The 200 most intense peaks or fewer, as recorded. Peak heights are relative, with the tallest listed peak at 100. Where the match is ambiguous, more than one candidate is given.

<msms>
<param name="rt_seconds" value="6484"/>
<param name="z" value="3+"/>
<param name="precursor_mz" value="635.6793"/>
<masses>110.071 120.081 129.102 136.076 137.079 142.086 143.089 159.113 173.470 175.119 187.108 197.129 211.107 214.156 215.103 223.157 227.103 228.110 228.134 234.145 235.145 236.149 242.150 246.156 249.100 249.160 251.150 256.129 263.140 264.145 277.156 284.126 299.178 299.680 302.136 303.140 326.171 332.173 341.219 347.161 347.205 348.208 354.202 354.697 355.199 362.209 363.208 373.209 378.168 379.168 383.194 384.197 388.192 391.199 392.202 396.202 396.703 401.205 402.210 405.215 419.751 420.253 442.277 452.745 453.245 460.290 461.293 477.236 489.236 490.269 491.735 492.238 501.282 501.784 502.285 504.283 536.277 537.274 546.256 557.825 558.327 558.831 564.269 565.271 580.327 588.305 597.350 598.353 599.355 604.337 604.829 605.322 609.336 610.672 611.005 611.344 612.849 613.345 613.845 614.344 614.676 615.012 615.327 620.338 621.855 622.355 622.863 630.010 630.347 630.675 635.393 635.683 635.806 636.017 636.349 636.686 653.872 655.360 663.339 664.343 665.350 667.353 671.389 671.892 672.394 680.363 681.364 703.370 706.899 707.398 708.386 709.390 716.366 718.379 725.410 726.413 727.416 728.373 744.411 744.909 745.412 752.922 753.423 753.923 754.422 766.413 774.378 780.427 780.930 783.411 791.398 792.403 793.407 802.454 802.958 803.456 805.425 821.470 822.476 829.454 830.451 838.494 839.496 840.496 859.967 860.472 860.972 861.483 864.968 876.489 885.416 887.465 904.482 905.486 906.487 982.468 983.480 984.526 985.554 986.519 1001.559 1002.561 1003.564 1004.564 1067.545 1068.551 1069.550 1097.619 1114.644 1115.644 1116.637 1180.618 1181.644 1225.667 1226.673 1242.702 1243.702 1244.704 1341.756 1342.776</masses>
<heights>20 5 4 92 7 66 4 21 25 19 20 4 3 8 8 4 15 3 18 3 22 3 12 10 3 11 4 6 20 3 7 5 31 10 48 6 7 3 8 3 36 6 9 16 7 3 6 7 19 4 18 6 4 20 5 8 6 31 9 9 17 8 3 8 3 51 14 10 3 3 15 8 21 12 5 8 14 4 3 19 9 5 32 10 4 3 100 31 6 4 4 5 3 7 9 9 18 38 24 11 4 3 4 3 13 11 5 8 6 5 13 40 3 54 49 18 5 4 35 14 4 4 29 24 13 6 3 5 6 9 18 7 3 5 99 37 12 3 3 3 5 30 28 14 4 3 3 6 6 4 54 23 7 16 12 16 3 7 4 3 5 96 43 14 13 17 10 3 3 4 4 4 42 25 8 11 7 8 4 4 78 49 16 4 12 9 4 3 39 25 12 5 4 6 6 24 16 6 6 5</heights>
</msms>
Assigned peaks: 175.12 y(1), 246.16 y(2), 347.21 y(3), 460.29 y(4), 597.35 y(5), 299.18 y(5)²⁺, 725.41 y(6), 363.21 y(6)²⁺, 838.49 y(7), 419.75 y(7)²⁺, 1001.56 y(8), 501.28 y(8)²⁺, 1114.64 y(9), 557.83 y(9)²⁺, 1242.70 y(10), 621.86 y(10)²⁺, 671.39 y(11)²⁺, 752.92 y(12)²⁺, 502.29 y(12)³⁺, 802.45 y(13)²⁺, 859.97 y(14)²⁺, 302.14 b(2), 401.21 b(3), 564.27 b(4), 663.34 b(5), 332.17 b(5)²⁺, 791.40 b(6), 396.20 b(6)²⁺, 904.48 b(7), 452.75 b(7)²⁺, 1067.55 b(8), 830.45 b(13)²⁺, 442.28 y(4)-H2O, 580.33 y(5)-NH3, 707.40 y(6)-H2O, 708.39 y(6)-NH3, 354.20 y(6)-H2O²⁺, 354.70 y(6)-NH3²⁺, 821.47 y(7)-NH3, 984.53 y(8)-NH3, 1097.62 y(9)-NH3, 1225.67 y(10)-NH3, 612.85 y(10)-H2O²⁺, 613.35 y(10)-NH3²⁺, 744.41 y(12)-NH3²⁺, 284.13 b(2)-H2O, 383.19 b(3)-H2O, 546.26 b(4)-H2O, 774.38 b(6)-NH3, 159.11 a(1), 373.21 a(3), 536.28 a(4), 876.49 a(7), 630.01 p-NH3³⁺, 635.68 p³⁺, 187.11 internal DV-CO, 214.16 internal QL-CO, 215.10 internal DV, 223.16 internal HL-CO, 228.13 internal VQ, 235.15 internal VY-CO, 242.15 internal QL, 249.16 internal LY-CO, 251.15 internal HL, 263.14 internal VY, 277.16 internal LY, 341.22 internal VQL, 362.21 internal VYV, 378.17 internal DVY, 391.20 internal YVQ, 405.22 internal QLY, 477.24 internal DVYV, 490.27 internal VYVQ, 504.28 internal YVQL, 110.07 Imm-H, 136.08 Imm-Y, 137.08 Imm-Y iso1, 236.15 internal VY-CO iso1, 264.15 internal VY iso1, 299.68 y(5)²⁺ iso1, 303.14 b(2) iso1, 348.21 y(3) iso1, 355.20 y(6)-NH3²⁺ iso1, 379.17 internal DVY iso1, 384.20 b(3)-H2O iso1, 392.20 internal YVQ iso1, 396.70 b(6)²⁺ iso1, 402.21 b(3) iso1, 420.25 y(7)²⁺ iso1, 453.25 b(7)²⁺ iso1, 461.29 y(4) iso1, 501.78 y(8)²⁺ iso1, 558.33 y(9)²⁺ iso1, 558.83 y(9)²⁺ iso2, 565.27 b(4) iso1, 598.35 y(5) iso1, 599.36 y(5) iso2, 613.85 y(10)-NH3²⁺ iso1, 614.34 y(10)-NH3²⁺ iso2, 622.36 y(10)²⁺ iso1, 630.35 p-NH3³⁺ iso1, 636.02 p³⁺ iso1, 636.35 p³⁺ iso2, 636.69 p³⁺ iso3, 664.34 b(5) iso1, 665.35 b(5) iso2, 671.89 y(11)²⁺ iso1, 672.39 y(11)²⁺ iso2, 709.39 y(6)-NH3 iso1, 726.41 y(6) iso1, 727.42 y(6) iso2, 744.91 y(12)-NH3²⁺ iso1, 745.41 y(12)-NH3²⁺ iso2, 753.42 y(12)²⁺ iso1, 753.92 y(12)²⁺ iso2, 754.42 y(12)²⁺ iso3, 792.40 b(6) iso1, 793.41 b(6) iso2, 802.96 y(13)²⁺ iso1, 803.46 y(13)²⁺ iso2, 822.48 y(7)-NH3 iso1, 839.50 y(7) iso1, 840.50 y(7) iso2, 860.47 y(14)²⁺ iso1, 860.97 y(14)²⁺ iso2, 905.49 b(7) iso1, 906.49 b(7) iso2, 1002.56 y(8) iso1, 1003.56 y(8) iso2, 1004.56 y(8) iso3, 1068.55 b(8) iso1, 1069.55 b(8) iso2, 1115.64 y(9) iso1, 1226.67 y(10)-NH3 iso1, 1243.70 y(10) iso1, 1244.70 y(10) iso2
Candidate sequences:
#1 K(cm)DVYVQLYLQHLTAR: 0.75
Measured neutral mass: 1904.016 Da

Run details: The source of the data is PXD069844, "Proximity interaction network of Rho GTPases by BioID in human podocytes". Source species: Homo sapiens. Conditions of this sample: material: immortalized podocytes, streptavidin pulldown; treatment: BioID bait Rac1; genotype: nucleotide-free mutant. The sample was digested using trypsin. The data come from Orbitrap Fusion.